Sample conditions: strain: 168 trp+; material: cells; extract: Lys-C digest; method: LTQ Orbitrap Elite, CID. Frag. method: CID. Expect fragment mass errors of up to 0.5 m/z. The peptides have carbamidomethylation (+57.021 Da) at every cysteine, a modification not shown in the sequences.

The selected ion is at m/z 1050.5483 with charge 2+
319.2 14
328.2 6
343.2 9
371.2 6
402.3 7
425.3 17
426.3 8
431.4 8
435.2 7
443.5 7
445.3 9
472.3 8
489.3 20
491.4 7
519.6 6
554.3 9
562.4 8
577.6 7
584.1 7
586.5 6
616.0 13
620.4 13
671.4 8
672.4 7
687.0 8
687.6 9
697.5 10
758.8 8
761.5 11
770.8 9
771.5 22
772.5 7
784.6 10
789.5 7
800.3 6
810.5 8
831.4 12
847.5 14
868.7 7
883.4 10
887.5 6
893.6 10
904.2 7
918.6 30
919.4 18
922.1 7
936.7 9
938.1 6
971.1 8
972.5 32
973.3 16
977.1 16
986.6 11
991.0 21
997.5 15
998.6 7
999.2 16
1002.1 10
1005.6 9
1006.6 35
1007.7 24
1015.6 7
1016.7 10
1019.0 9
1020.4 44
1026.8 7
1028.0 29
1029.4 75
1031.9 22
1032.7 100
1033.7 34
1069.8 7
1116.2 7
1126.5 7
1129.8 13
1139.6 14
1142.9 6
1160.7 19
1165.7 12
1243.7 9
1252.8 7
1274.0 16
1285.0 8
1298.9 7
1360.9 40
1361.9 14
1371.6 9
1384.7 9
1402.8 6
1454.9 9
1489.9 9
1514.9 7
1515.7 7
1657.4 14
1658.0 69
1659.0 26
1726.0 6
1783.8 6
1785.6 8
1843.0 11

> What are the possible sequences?
[+43.0058]-LSAKPAESIEISSNSPEIGK
Conf.: 90%
Runners-up: nothing close

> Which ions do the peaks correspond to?
b4-H2O at 425.3 | b4 at 443.5 | b8-NH3 at 810.5 | y17^2 at 893.6 | y9 at 918.6 | y19^2 at 972.5 | b10 at 1069.8 | y11 at 1160.7 | b12-NH3 at 1252.8 | y13 at 1360.9 | y13 M+1 at 1361.9 | y14 at 1489.9 | y16 at 1658.0 | y16 M+1 at 1659.0

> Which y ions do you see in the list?
y9, y11, y13, y14, y16, y17 and y19.

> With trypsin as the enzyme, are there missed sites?
There are none.

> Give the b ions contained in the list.
b4 and b10.

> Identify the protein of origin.
Beta sliding clamp (dnaN, P05649), residues 292 to 311.